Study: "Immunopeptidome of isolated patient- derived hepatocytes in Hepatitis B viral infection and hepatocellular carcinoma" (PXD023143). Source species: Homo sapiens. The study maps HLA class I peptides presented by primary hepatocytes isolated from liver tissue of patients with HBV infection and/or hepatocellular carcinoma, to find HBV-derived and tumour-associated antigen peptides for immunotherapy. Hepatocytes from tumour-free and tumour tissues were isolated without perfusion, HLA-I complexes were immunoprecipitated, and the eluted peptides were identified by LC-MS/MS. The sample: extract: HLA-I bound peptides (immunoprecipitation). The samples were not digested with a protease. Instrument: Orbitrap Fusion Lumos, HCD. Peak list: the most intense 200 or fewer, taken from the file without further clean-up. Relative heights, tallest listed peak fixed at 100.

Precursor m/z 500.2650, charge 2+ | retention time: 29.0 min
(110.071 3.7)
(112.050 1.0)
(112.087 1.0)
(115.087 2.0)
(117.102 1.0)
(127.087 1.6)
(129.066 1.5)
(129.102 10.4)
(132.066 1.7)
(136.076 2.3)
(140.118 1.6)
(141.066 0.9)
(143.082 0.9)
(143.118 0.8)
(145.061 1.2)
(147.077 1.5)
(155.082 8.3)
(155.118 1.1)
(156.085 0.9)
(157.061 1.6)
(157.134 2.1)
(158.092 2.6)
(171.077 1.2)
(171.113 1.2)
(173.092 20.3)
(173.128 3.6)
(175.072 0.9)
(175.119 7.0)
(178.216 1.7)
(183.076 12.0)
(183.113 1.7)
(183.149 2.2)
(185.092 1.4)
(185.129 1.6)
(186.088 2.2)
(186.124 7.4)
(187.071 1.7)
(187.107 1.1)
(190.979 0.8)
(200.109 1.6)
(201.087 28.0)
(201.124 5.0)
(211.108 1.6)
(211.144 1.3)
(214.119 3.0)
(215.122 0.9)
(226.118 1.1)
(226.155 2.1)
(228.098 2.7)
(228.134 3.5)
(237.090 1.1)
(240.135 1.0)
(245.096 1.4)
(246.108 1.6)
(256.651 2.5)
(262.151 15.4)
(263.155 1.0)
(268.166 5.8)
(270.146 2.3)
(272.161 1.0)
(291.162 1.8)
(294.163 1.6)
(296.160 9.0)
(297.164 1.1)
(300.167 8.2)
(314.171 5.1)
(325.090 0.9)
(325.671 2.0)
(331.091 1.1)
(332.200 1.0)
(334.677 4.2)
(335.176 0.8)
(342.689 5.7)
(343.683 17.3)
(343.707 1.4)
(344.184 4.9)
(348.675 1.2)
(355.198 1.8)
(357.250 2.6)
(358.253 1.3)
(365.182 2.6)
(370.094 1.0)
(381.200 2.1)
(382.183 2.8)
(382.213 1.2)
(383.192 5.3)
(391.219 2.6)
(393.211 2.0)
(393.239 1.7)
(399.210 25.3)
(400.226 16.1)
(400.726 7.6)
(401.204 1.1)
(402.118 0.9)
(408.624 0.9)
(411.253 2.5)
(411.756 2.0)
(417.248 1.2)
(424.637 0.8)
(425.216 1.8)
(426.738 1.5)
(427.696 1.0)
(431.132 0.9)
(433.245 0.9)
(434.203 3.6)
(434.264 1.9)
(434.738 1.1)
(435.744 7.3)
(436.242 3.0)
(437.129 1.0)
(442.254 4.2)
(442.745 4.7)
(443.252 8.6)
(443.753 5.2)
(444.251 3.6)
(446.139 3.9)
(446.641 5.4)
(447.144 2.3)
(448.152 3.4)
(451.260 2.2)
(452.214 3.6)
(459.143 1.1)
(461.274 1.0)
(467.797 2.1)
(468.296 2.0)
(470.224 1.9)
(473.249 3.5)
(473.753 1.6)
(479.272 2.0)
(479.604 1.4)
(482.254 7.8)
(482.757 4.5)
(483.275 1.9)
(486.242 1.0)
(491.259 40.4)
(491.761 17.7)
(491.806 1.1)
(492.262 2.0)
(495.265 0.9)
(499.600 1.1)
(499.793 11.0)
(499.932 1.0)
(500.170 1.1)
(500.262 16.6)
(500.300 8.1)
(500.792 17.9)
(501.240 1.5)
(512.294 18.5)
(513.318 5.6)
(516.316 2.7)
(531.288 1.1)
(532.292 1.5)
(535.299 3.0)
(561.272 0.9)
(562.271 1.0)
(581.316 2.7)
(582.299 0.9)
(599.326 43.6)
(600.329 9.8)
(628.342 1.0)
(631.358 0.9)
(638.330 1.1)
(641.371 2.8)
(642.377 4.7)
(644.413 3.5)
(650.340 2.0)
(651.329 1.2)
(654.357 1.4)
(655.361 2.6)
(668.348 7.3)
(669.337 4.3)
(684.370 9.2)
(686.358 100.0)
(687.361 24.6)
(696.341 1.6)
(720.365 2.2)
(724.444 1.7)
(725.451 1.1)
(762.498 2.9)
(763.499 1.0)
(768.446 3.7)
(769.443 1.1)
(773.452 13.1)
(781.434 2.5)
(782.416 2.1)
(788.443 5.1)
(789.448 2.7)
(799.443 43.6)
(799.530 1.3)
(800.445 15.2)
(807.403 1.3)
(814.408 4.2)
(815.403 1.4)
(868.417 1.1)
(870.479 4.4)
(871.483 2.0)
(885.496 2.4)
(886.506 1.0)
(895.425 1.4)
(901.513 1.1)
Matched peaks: 175.119 -> y1, 262.151 -> y2, 399.210 -> y3, 512.294 -> y4, 256.651 -> y4^2, 599.326 -> y5, 300.167 -> y5^2, 686.358 -> y6, 343.683 -> y6^2, 799.443 -> y7, 400.226 -> y7^2, 870.479 -> y8, 435.744 -> y8^2, 201.087 -> b2, 314.171 -> b3, 401.204 -> b4, 158.092 -> y1-NH3, 381.200 -> y3-H2O, 382.183 -> y3-NH3, 495.265 -> y4-NH3, 581.316 -> y5-H2O, 582.299 -> y5-NH3, 291.162 -> y5-H2O^2, 668.348 -> y6-H2O, 669.337 -> y6-NH3, 334.677 -> y6-H2O^2, 781.434 -> y7-H2O, 782.416 -> y7-NH3, 391.219 -> y7-H2O^2, 426.738 -> y8-H2O^2, 183.076 -> b2-H2O, 296.160 -> b3-H2O, 383.192 -> b4-H2O, 470.224 -> b5-H2O, 720.365 -> b7-H2O, 807.403 -> b8-H2O, 173.092 -> a2, 491.259 -> prec-H2O^2, 500.262 -> prec^2, 147.077 -> int(SS-CO), 157.061 -> int(SS-H2O), 157.134 -> int(AL-CO), 173.128 -> int(LS-CO), 175.072 -> int(SS), 183.113 -> int(LS-H2O), 185.129 -> int(AL), 201.124 -> int(LS), 272.161 -> int(ALS), 425.216 -> int(SSLH), 110.071 -> Imm-H, 112.087 -> Imm-R-NH3, 263.155 -> y2 iso1, 297.164 -> b3-H2O iso1, 335.176 -> y6-H2O^2 iso1, 344.184 -> y6^2 iso1, 400.726 -> y7^2 iso1, 436.242 -> y8^2 iso1, 491.761 -> prec-H2O^2 iso1, 492.262 -> prec-H2O^2 iso2, 600.329 -> y5 iso1, 687.361 -> y6 iso1, 800.445 -> y7 iso1, 871.483 -> y8 iso1
Leading candidate: EALSSLHSR
Confidence: almost certain
Matched intensity: 63%
Cleavages seen: 8 of 8
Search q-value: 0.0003